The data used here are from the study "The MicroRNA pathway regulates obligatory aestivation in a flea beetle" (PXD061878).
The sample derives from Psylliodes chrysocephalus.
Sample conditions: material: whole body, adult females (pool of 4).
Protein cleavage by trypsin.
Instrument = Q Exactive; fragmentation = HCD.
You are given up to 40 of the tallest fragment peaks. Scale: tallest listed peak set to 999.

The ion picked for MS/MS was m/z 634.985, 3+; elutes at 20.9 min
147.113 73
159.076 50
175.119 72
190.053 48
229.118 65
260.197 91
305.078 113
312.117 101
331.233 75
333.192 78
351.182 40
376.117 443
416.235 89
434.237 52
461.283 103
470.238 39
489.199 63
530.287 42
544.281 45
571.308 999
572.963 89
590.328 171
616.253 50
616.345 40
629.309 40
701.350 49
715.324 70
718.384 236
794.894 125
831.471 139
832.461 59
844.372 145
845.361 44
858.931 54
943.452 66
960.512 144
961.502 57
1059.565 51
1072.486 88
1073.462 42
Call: GEKGDEVEVELQETGKR, confident
Modified residues: none
Matched intensity: 45%
Bond coverage: 11 of 16
Source protein: Myosin heavy chain, non-muscle (PSYICH_LOCUS2261, A0A9P0CKH4)
Protein positions: 80-96
Taxon: Psylliodes chrysocephalus
Precursor neutral mass: 1901.933 Da
Residues the ladder does not order: G1-E2, G4-E6, T14-K16
Peak identities:
147.113 73 unassigned
159.076 50 a2
175.119 72 y1
190.053 48 unassigned
229.118 65 internal EV
260.197 91 unassigned
305.078 113 unassigned
312.117 101 unassigned
331.233 75 unassigned
333.192 78 unassigned
351.182 40 y6-NH3²⁺
376.117 443 unassigned
416.235 89 y7²⁺
434.237 52 unassigned
461.283 103 y4
470.238 39 unassigned
489.199 63 unassigned
530.287 42 y9²⁺
544.281 45 unassigned
571.308 999 unassigned
572.963 89 y15³⁺
590.328 171 y5
616.253 50 b6
616.345 40 unassigned
629.309 40 parent-NH3³⁺
701.350 49 y6-NH3
715.324 70 b7
718.384 236 y6
794.894 125 y14²⁺
831.471 139 y7
832.461 59 unassigned
844.372 145 b8
845.361 44 unassigned
858.931 54 y15²⁺
943.452 66 b9
960.512 144 y8
961.502 57 unassigned
1059.565 51 y9
1072.486 88 b10
1073.462 42 unassigned